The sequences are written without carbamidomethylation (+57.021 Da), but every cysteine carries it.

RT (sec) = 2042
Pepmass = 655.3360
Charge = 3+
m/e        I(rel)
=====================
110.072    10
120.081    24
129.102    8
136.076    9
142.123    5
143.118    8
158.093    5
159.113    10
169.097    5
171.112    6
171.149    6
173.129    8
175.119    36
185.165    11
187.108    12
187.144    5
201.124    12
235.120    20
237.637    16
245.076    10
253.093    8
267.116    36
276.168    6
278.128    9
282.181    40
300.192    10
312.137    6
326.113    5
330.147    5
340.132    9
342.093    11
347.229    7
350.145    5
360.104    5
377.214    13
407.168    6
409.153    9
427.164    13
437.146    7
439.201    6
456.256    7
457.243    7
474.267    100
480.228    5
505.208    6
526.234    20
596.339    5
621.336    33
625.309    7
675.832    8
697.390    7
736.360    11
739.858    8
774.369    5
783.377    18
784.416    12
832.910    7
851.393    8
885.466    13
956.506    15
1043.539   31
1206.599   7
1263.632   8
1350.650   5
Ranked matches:
1) VSLVSGASGYSATSTSSFKK (almost certain)
PTMs: none; Monoisotopic mass: 1962.9898 Da; Error: -1.9 ppm; Share of listed intensity explained: 34%; Taxon: Homo sapiens; Observed mass: 1962.986 Da
Identified fragments:
- 120.081: immonium F
- 129.102: y1-H2O
- 136.076: immonium Y
- 159.113: a2
- 169.097: b2-H2O
- 187.108: b2
- 282.181: b3-H2O
- 300.192: b3
- 596.339: y5
- 675.832: y13 2+
- 697.390: y6
- 739.858: y15 2+
- 774.369: y16-H2O 2+
- 783.377: y16 2+
- 784.416: y7
- 832.910: y17 2+
- 885.466: y8
- 956.506: y9
- 1043.539: y10
- 1206.599: y11
- 1263.632: y12
- 1350.650: y13

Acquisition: Species sampled: Homo sapiens. The fragmentation method was HCD.